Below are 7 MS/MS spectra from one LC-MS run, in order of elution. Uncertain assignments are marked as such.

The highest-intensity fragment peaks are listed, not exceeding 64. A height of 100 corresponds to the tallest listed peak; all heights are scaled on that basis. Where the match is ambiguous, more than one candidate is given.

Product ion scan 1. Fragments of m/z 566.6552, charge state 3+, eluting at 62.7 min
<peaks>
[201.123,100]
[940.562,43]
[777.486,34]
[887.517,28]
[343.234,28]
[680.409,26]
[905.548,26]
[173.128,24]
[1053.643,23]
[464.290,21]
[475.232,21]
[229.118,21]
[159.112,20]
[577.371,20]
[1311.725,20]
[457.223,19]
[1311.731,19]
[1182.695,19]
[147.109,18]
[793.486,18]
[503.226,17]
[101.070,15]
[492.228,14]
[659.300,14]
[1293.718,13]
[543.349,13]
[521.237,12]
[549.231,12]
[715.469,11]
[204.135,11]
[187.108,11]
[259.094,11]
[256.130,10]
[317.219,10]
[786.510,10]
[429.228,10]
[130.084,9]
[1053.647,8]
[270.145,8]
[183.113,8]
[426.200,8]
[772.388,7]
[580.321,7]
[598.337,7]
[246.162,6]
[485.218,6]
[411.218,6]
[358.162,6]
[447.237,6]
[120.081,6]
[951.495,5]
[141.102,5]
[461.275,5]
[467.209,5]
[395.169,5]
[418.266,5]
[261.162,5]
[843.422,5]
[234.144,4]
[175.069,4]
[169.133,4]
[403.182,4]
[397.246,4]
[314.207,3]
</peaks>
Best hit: VTSVEEIFLHSLPVK
Certainty: 65%
Not ruled out: ISSVEEIFLHSLPVK (prob. 25%)
Marked peaks (first sequence):
<peaks>
[201.123,100] = b2+
[940.562,43] = y8+
[777.486,34] = none
[887.517,28] = none
[343.234,28] = y3+
[680.409,26] = y6+
[905.548,26] = none
[173.128,24] = a2+
[1053.643,23] = none
[464.290,21] = none
[475.232,21] = none
[229.118,21] = none
[159.112,20] = none
[577.371,20] = none
[1311.725,20] = none
[457.223,19] = none
[1311.731,19] = y11+
[1182.695,19] = y10+
[147.109,18] = none
[793.486,18] = y7+
[503.226,17] = none
[101.070,15] = none
[492.228,14] = none
[659.300,14] = none
[1293.718,13] = y11-H2O+
[543.349,13] = y5+
[521.237,12] = none
[549.231,12] = none
[715.469,11] = none
[204.135,11] = none
[187.108,11] = none
[259.094,11] = none
[256.130,10] = none
[317.219,10] = none
[786.510,10] = none
[429.228,10] = none
[130.084,9] = y1-NH3+
[1053.647,8] = y9+
[270.145,8] = b3-H2O+
[183.113,8] = b2-H2O+
[426.200,8] = none
[772.388,7] = none
[580.321,7] = none
[598.337,7] = none
[246.162,6] = none
[485.218,6] = none
[411.218,6] = none
[358.162,6] = internal-VEE
[447.237,6] = none
[120.081,6] = F immonium
[951.495,5] = none
[141.102,5] = none
[461.275,5] = none
[467.209,5] = none
[395.169,5] = none
[418.266,5] = none
[261.162,5] = none
[843.422,5] = none
[234.144,4] = none
[175.069,4] = none
[169.133,4] = none
[403.182,4] = none
[397.246,4] = y7++
[314.207,3] = none
</peaks>

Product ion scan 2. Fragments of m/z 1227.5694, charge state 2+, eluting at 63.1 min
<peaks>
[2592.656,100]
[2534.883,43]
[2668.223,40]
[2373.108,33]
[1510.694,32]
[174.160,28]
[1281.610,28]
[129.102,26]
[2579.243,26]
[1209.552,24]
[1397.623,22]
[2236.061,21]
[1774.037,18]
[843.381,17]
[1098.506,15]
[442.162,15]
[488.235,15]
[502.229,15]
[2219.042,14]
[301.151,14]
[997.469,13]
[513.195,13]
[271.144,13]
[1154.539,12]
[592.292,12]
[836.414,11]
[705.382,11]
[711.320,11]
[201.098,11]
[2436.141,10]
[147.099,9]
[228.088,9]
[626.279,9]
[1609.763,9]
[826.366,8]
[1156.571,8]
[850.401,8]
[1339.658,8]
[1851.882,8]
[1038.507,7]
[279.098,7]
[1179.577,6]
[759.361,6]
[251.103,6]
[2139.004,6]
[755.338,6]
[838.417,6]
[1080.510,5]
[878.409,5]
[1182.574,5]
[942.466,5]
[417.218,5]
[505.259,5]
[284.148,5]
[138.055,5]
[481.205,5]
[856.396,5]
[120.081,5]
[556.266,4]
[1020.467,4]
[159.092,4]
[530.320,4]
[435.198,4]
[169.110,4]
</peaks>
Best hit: AEVSDVGNAVLDGADCVMLSGETAK isolated at M+3
Certainty: 80%
Not ruled out: AEVSDVGN(deam)AVLDGADCVMLSGETAK isolated at M+2 (prob. 10%)
Marked peaks (first sequence):
<peaks>
[2592.656,100] = none
[2534.883,43] = none
[2668.223,40] = none
[2373.108,33] = none
[1510.694,32] = none
[174.160,28] = none
[1281.610,28] = b14-NH3+
[129.102,26] = y1-H2O+
[2579.243,26] = none
[1209.552,24] = b13-H2O+
[1397.623,22] = none
[2236.061,21] = none
[1774.037,18] = none
[843.381,17] = b9+
[1098.506,15] = none
[442.162,15] = none
[488.235,15] = y5-NH3+
[502.229,15] = none
[2219.042,14] = none
[301.151,14] = none
[997.469,13] = none
[513.195,13] = none
[271.144,13] = none
[1154.539,12] = none
[592.292,12] = y6+
[836.414,11] = y8+
[705.382,11] = y7+
[711.320,11] = none
[201.098,11] = none
[2436.141,10] = none
[147.099,9] = none
[228.088,9] = none
[626.279,9] = none
[1609.763,9] = none
[826.366,8] = b9-NH3+
[1156.571,8] = none
[850.401,8] = none
[1339.658,8] = none
[1851.882,8] = none
[1038.507,7] = y10+
[279.098,7] = none
[1179.577,6] = none
[759.361,6] = none
[251.103,6] = none
[2139.004,6] = none
[755.338,6] = y15++
[838.417,6] = none
[1080.510,5] = none
[878.409,5] = none
[1182.574,5] = none
[942.466,5] = b10+
[417.218,5] = none
[505.259,5] = y5+
[284.148,5] = none
[138.055,5] = none
[481.205,5] = none
[856.396,5] = none
[120.081,5] = none
[556.266,4] = none
[1020.467,4] = y10-H2O+
[159.092,4] = none
[530.320,4] = none
[435.198,4] = none
[169.110,4] = none
</peaks>

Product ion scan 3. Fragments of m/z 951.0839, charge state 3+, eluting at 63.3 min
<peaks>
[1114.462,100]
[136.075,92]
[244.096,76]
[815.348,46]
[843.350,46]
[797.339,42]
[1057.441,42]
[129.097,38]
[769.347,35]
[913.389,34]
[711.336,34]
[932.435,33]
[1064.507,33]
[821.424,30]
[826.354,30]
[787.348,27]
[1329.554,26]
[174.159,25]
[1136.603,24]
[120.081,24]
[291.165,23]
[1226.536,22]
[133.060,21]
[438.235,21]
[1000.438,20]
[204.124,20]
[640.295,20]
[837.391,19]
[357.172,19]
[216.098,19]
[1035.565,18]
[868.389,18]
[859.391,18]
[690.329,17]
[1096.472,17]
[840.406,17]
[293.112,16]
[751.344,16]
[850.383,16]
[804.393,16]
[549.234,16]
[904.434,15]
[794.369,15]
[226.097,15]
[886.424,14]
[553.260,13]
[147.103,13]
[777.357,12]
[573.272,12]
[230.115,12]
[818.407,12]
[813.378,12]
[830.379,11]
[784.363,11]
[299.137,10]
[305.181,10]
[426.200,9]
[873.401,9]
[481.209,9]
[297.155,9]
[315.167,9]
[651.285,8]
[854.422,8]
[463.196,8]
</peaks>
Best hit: DQLSFVM(ox)NLYYEAQGGSSDACDFSGK isolated at M+3
Certainty: 80%
Marked peaks:
<peaks>
[1114.462,100] = none
[136.075,92] = Y immonium
[244.096,76] = b2+
[815.348,46] = none
[843.350,46] = none
[797.339,42] = none
[1057.441,42] = none
[129.097,38] = none
[769.347,35] = none
[913.389,34] = none
[711.336,34] = none
[932.435,33] = none
[1064.507,33] = b9+
[821.424,30] = none
[826.354,30] = none
[787.348,27] = none
[1329.554,26] = y14+
[174.159,25] = none
[1136.603,24] = none
[120.081,24] = F immonium
[291.165,23] = y3+
[1226.536,22] = none
[133.060,21] = none
[438.235,21] = y4+
[1000.438,20] = none
[204.124,20] = none
[640.295,20] = none
[837.391,19] = b7+
[357.172,19] = b3+
[216.098,19] = a2+
[1035.565,18] = none
[868.389,18] = none
[859.391,18] = none
[690.329,17] = none
[1096.472,17] = none
[840.406,17] = none
[293.112,16] = none
[751.344,16] = none
[850.383,16] = none
[804.393,16] = none
[549.234,16] = none
[904.434,15] = none
[794.369,15] = none
[226.097,15] = none
[886.424,14] = none
[553.260,13] = y5+
[147.103,13] = none
[777.357,12] = none
[573.272,12] = b5-H2O+
[230.115,12] = none
[818.407,12] = none
[813.378,12] = none
[830.379,11] = none
[784.363,11] = none
[299.137,10] = none
[305.181,10] = none
[426.200,9] = b4-H2O+
[873.401,9] = none
[481.209,9] = internal-SFVM(ox)
[297.155,9] = none
[315.167,9] = none
[651.285,8] = none
[854.422,8] = none
[463.196,8] = none
</peaks>

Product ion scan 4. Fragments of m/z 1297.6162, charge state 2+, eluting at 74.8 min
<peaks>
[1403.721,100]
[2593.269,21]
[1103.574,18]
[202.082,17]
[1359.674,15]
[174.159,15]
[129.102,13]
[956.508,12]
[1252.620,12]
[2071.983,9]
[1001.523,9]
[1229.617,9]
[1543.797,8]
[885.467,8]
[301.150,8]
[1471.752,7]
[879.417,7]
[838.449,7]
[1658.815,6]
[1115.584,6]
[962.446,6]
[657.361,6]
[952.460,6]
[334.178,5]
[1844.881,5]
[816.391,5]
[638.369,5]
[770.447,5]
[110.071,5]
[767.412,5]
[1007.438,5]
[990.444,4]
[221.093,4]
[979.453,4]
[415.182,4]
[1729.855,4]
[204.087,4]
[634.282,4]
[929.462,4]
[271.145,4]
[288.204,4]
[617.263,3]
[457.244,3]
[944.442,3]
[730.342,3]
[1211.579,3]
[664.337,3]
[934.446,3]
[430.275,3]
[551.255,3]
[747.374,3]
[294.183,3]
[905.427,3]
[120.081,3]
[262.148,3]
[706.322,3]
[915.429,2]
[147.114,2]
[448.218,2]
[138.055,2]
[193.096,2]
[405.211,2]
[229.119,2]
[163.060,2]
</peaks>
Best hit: GYLADDIDADAIEDIYAEAHAAIR isolated at M+3
Certainty: 99%
Marked peaks:
<peaks>
[1403.721,100] = none
[2593.269,21] = none
[1103.574,18] = none
[202.082,17] = none
[1359.674,15] = none
[174.159,15] = none
[129.102,13] = none
[956.508,12] = none
[1252.620,12] = none
[2071.983,9] = y19+
[1001.523,9] = y9+
[1229.617,9] = y11+
[1543.797,8] = none
[885.467,8] = none
[301.150,8] = none
[1471.752,7] = y13+
[879.417,7] = none
[838.449,7] = y8+
[1658.815,6] = none
[1115.584,6] = none
[962.446,6] = none
[657.361,6] = none
[952.460,6] = none
[334.178,5] = b3+
[1844.881,5] = none
[816.391,5] = none
[638.369,5] = y6+
[770.447,5] = none
[110.071,5] = H immonium
[767.412,5] = y7+
[1007.438,5] = none
[990.444,4] = none
[221.093,4] = b2+
[979.453,4] = none
[415.182,4] = none
[1729.855,4] = none
[204.087,4] = none
[634.282,4] = none
[929.462,4] = none
[271.145,4] = none
[288.204,4] = y2+
[617.263,3] = b6-H2O+
[457.244,3] = none
[944.442,3] = none
[730.342,3] = b7-H2O+
[1211.579,3] = none
[664.337,3] = none
[934.446,3] = none
[430.275,3] = y4+
[551.255,3] = none
[747.374,3] = none
[294.183,3] = none
[905.427,3] = none
[120.081,3] = none
[262.148,3] = none
[706.322,3] = none
[915.429,2] = none
[147.114,2] = none
[448.218,2] = none
[138.055,2] = none
[193.096,2] = a2+
[405.211,2] = b4+
[229.119,2] = none
[163.060,2] = none
</peaks>

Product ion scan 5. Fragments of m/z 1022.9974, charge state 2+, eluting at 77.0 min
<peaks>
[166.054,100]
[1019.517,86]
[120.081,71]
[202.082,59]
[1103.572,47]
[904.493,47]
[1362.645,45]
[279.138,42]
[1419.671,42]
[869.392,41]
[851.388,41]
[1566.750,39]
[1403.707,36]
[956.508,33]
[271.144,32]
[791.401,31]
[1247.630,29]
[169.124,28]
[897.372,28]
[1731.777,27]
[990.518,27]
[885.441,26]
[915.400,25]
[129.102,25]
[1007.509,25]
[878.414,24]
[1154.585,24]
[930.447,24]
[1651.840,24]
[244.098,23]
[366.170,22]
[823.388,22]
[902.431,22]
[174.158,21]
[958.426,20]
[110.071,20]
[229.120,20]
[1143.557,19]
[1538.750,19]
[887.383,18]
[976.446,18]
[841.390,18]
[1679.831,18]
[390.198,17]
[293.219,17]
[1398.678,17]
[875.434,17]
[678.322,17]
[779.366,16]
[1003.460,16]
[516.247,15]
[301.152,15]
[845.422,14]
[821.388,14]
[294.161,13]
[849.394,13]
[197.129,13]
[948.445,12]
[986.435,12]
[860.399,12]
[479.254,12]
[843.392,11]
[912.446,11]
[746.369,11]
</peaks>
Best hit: RTEYQLLDIDDGFLSLM(ox)
Certainty: 99%
Marked peaks:
<peaks>
[166.054,100] = y1+
[1019.517,86] = b8+
[120.081,71] = F immonium
[202.082,59] = none
[1103.572,47] = none
[904.493,47] = b7+
[1362.645,45] = b11+
[279.138,42] = y2+
[1419.671,42] = b12+
[869.392,41] = none
[851.388,41] = none
[1566.750,39] = b13+
[1403.707,36] = none
[956.508,33] = none
[271.144,32] = none
[791.401,31] = b6+
[1247.630,29] = b10+
[169.124,28] = none
[897.372,28] = none
[1731.777,27] = none
[990.518,27] = none
[885.441,26] = none
[915.400,25] = none
[129.102,25] = none
[1007.509,25] = none
[878.414,24] = none
[1154.585,24] = none
[930.447,24] = none
[1651.840,24] = a14+
[244.098,23] = none
[366.170,22] = y3+
[823.388,22] = none
[902.431,22] = none
[174.158,21] = none
[958.426,20] = none
[110.071,20] = none
[229.120,20] = none
[1143.557,19] = none
[1538.750,19] = a13+
[887.383,18] = none
[976.446,18] = none
[841.390,18] = none
[1679.831,18] = b14+
[390.198,17] = none
[293.219,17] = none
[1398.678,17] = none
[875.434,17] = none
[678.322,17] = b5+
[779.366,16] = none
[1003.460,16] = none
[516.247,15] = none
[301.152,15] = none
[845.422,14] = none
[821.388,14] = none
[294.161,13] = none
[849.394,13] = none
[197.129,13] = none
[948.445,12] = none
[986.435,12] = none
[860.399,12] = none
[479.254,12] = y4+
[843.392,11] = none
[912.446,11] = none
[746.369,11] = none
</peaks>

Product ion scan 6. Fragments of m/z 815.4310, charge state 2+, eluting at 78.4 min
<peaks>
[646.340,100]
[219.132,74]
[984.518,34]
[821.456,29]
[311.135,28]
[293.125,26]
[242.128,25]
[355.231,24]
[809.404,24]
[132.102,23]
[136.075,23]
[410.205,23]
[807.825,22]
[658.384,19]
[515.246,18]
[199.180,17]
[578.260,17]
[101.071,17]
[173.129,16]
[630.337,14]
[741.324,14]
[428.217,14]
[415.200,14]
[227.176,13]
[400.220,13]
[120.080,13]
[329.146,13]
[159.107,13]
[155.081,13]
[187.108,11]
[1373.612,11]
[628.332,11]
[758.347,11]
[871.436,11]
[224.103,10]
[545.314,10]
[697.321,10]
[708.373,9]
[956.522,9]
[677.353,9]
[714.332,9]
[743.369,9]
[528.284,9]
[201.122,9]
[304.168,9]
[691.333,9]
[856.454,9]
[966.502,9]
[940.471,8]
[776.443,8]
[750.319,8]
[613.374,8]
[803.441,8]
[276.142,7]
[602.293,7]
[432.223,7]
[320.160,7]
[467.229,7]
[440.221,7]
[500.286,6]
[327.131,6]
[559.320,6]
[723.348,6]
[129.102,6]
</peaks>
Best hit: LLQFGVYYPGSSVSL
Certainty: 99%
Marked peaks:
<peaks>
[646.340,100] = y7+
[219.132,74] = y2+
[984.518,34] = b8+
[821.456,29] = b7+
[311.135,28] = none
[293.125,26] = none
[242.128,25] = none
[355.231,24] = b3+
[809.404,24] = y8+
[132.102,23] = y1+
[136.075,23] = Y immonium
[410.205,23] = none
[807.825,22] = none
[658.384,19] = b6+
[515.246,18] = internal-PGSSVS
[199.180,17] = a2+
[578.260,17] = none
[101.071,17] = Q immonium
[173.129,16] = none
[630.337,14] = none
[741.324,14] = none
[428.217,14] = internal-PGSSV
[415.200,14] = none
[227.176,13] = b2+
[400.220,13] = none
[120.080,13] = F immonium
[329.146,13] = internal-PGSS
[159.107,13] = none
[155.081,13] = internal-PG
[187.108,11] = internal-SV
[1373.612,11] = none
[628.332,11] = y7-H2O+
[758.347,11] = none
[871.436,11] = none
[224.103,10] = none
[545.314,10] = none
[697.321,10] = none
[708.373,9] = none
[956.522,9] = a8+
[677.353,9] = none
[714.332,9] = none
[743.369,9] = none
[528.284,9] = none
[201.122,9] = y2-H2O+
[304.168,9] = internal-FGV
[691.333,9] = none
[856.454,9] = none
[966.502,9] = b8-H2O+
[940.471,8] = none
[776.443,8] = none
[750.319,8] = none
[613.374,8] = none
[803.441,8] = b7-H2O+
[276.142,7] = none
[602.293,7] = none
[432.223,7] = internal-QFGV
[320.160,7] = internal-GVY
[467.229,7] = internal-FGVY
[440.221,7] = none
[500.286,6] = none
[327.131,6] = internal-YY
[559.320,6] = b5+
[723.348,6] = none
[129.102,6] = none
</peaks>

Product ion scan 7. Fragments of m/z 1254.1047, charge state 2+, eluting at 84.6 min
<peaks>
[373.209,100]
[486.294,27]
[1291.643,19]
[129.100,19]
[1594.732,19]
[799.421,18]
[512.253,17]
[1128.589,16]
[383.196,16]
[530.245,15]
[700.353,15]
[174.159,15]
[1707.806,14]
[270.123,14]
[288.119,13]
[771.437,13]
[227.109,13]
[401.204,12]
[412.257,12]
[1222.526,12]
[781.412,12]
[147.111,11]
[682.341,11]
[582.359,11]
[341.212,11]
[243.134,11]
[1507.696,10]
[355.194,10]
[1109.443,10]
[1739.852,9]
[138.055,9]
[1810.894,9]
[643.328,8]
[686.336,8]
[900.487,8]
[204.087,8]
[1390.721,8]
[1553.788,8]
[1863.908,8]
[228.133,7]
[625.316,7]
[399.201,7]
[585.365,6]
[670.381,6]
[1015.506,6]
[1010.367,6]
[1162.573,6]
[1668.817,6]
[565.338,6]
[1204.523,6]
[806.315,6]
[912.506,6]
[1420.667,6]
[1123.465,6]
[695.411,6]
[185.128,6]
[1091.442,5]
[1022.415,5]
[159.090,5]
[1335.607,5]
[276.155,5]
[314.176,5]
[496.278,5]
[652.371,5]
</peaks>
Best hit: ESALELGVLSSEEFDEWVIPEK isolated at M+1
Certainty: 90%
Marked peaks:
<peaks>
[373.209,100] = y3+
[486.294,27] = y4+
[1291.643,19] = none
[129.100,19] = none
[1594.732,19] = y13+
[799.421,18] = b8+
[512.253,17] = none
[1128.589,16] = none
[383.196,16] = b4-H2O+
[530.245,15] = b5+
[700.353,15] = b7+
[174.159,15] = none
[1707.806,14] = y14+
[270.123,14] = none
[288.119,13] = b3+
[771.437,13] = y6+
[227.109,13] = none
[401.204,12] = b4+
[412.257,12] = none
[1222.526,12] = none
[781.412,12] = b8-H2O+
[147.111,11] = y1+
[682.341,11] = b7-H2O+
[582.359,11] = none
[341.212,11] = none
[243.134,11] = internal-LE
[1507.696,10] = y12+
[355.194,10] = y3-H2O+
[1109.443,10] = none
[1739.852,9] = none
[138.055,9] = none
[1810.894,9] = none
[643.328,8] = b6+
[686.336,8] = none
[900.487,8] = y7+
[204.087,8] = none
[1390.721,8] = none
[1553.788,8] = none
[1863.908,8] = y16+
[228.133,7] = none
[625.316,7] = b6-H2O+
[399.201,7] = none
[585.365,6] = y5+
[670.381,6] = none
[1015.506,6] = y8+
[1010.367,6] = none
[1162.573,6] = y9+
[1668.817,6] = none
[565.338,6] = none
[1204.523,6] = none
[806.315,6] = none
[912.506,6] = b9+
[1420.667,6] = y11+
[1123.465,6] = none
[695.411,6] = none
[185.128,6] = internal-AL
[1091.442,5] = none
[1022.415,5] = none
[159.090,5] = W immonium
[1335.607,5] = none
[276.155,5] = y2+
[314.176,5] = none
[496.278,5] = none
[652.371,5] = none
</peaks>

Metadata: The protease here was trypsin.